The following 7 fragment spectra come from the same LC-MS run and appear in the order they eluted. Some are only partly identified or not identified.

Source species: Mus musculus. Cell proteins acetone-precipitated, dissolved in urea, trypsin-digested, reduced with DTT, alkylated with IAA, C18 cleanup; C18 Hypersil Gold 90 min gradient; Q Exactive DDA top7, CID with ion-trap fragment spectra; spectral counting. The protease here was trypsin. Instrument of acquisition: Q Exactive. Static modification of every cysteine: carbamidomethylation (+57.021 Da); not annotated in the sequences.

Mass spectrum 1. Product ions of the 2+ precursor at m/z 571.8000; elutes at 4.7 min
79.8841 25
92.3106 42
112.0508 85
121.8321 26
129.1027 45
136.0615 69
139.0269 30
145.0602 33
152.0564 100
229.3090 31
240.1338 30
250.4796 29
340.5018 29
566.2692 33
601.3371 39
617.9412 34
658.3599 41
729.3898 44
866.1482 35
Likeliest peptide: SGAPTAGPGSRGK (90%)
Modifications: none
Chemical formula: C46H79N17O17
Bonds covered: 4 of 12
Annotation:
| m/z | ion |
|---|---|
| 129.1027 | y1-H2O |
| 145.0602 | b2 |
| 601.3371 | y6 |
| 658.3599 | y7 |
| 729.3898 | y8 |

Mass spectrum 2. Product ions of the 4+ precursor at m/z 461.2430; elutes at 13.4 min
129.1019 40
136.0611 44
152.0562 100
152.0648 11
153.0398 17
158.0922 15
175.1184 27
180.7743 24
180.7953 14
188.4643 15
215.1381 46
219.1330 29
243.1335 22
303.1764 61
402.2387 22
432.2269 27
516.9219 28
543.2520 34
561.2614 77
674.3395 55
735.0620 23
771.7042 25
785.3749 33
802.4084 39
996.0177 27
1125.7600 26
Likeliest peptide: IEEQRQKQQLEEQR (99%)
Modifications: none
Chemical formula: C75H128N26O28
Bonds covered: 6 of 13
Annotation:
| m/z | ion |
|---|---|
| 158.0922 | y1-NH3 |
| 175.1184 | y1 |
| 215.1381 | a2 |
| 243.1335 | b2 |
| 303.1764 | y2 |
| 543.2520 | y4-H2O |
| 561.2614 | y4 |
| 674.3395 | y5 |
| 785.3749 | y6-NH3 |
| 802.4084 | y6 |

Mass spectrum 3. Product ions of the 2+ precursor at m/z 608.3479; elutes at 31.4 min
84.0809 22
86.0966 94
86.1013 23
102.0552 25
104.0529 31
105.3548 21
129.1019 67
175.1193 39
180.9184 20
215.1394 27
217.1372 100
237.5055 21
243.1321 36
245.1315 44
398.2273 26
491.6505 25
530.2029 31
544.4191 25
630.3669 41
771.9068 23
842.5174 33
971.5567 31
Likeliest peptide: MLELVAQKQR (90%)
Modifications: none
Chemical formula: C52H94N16O15S
Bonds covered: 4 of 9
Annotation:
| m/z | ion |
|---|---|
| 84.0809 | Imm-K-NH3 |
| 86.0966 | Imm-L/I |
| 102.0552 | Imm-E |
| 104.0529 | Imm-M |
| 175.1193 | y1 |
| 215.1394 | int. LE-CO |
| 217.1372 | a2 |
| 243.1321 | int. LE |
| 245.1315 | b2 |
| 630.3669 | y5 |
| 842.5174 | y7 |
| 971.5567 | y8 |

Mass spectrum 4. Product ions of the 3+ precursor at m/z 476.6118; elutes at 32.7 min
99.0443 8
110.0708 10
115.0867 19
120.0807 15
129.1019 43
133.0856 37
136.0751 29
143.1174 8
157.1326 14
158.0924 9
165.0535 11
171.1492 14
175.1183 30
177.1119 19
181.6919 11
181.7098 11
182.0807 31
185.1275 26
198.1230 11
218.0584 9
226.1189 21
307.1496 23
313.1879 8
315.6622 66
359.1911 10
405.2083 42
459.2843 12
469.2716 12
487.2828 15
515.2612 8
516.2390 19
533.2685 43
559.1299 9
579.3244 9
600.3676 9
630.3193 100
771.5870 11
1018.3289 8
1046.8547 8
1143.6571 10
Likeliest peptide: VVKITSGIPQTER (90%)
Modifications: none
Chemical formula: C62H110N18O20
Bonds covered: 4 of 12
Annotation:
| m/z | ion |
|---|---|
| 158.0924 | y1-NH3 |
| 171.1492 | a2 |
| 175.1183 | y1 |
| 198.1230 | int. PQ-CO |
| 226.1189 | int. PQ |
| 307.1496 | y5-NH3^2+ |
| 315.6622 | y5^2+ |
| 359.1911 | int. ITSG |
| 405.2083 | y3 |
| 515.2612 | y4-H2O |
| 516.2390 | y4-NH3 |
| 533.2685 | y4 |
| 630.3193 | y5 |

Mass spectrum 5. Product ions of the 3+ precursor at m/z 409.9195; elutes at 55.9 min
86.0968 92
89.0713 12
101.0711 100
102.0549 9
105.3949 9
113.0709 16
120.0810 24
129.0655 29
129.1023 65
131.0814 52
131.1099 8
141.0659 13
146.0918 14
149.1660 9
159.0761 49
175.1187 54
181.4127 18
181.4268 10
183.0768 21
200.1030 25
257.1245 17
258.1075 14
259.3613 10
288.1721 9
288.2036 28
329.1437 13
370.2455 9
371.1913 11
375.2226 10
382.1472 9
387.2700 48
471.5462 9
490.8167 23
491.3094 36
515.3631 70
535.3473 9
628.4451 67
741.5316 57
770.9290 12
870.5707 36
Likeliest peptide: TGAQELLKVLR (99%)
Modifications: none
Chemical formula: C54H98N16O16
Bonds covered: 8 of 10
Annotation:
| m/z | ion |
|---|---|
| 86.0968 | Imm-L/I |
| 101.0711 | Imm-Q |
| 102.0549 | Imm-E |
| 129.0655 | int. GA |
| 131.0814 | a2 |
| 141.0659 | b2-H2O |
| 159.0761 | b2 |
| 175.1187 | y1 |
| 200.1030 | int. AQ |
| 257.1245 | int. GAQ |
| 258.1075 | int. QE |
| 288.2036 | y2 |
| 329.1437 | int. AQE |
| 370.2455 | y3-NH3 |
| 371.1913 | int. QEL |
| 387.2700 | y3 |
| 490.8167 | y8-H2O^2+ |
| 491.3094 | y8-NH3^2+ |
| 515.3631 | y4 |
| 535.3473 | y9^2+ |
| 628.4451 | y5 |
| 741.5316 | y6 |
| 870.5707 | y7 |

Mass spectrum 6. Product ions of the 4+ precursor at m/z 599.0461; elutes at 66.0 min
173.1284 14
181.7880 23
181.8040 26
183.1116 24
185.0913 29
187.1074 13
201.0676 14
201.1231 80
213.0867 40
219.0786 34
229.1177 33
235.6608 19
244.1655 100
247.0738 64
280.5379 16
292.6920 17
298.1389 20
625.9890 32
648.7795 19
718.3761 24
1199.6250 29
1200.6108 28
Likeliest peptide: MDISAPDVEVHGPEWNLKMPK (90%)
Modifications: none
Chemical formula: C106H165N27O32S2
Bonds covered: 5 of 20
Annotation:
| m/z | ion |
|---|---|
| 173.1284 | int. IS-CO |
| 183.1116 | int. IS-H2O |
| 185.0913 | int. PD-CO |
| 201.1231 | int. IS |
| 213.0867 | int. PD |
| 219.0786 | a2 |
| 229.1177 | int. DI |
| 244.1655 | y2 |
| 247.0738 | b2 |
| 625.9890 | y16^3+ |
| 718.3761 | y12^2+ |
| 1199.6250 | y10 |

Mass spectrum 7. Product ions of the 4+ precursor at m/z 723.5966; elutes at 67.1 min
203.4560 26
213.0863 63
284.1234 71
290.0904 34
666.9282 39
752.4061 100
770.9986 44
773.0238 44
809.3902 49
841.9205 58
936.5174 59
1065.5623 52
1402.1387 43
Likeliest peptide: SQHVQVEEGSEPDAFWEALGGKTAYR (60%)
Annotation:
| m/z | ion |
|---|---|
| 284.1234 | int. PDA |
| 752.4061 | y7 |
| 936.5174 | y9 |
| 1065.5623 | y10 |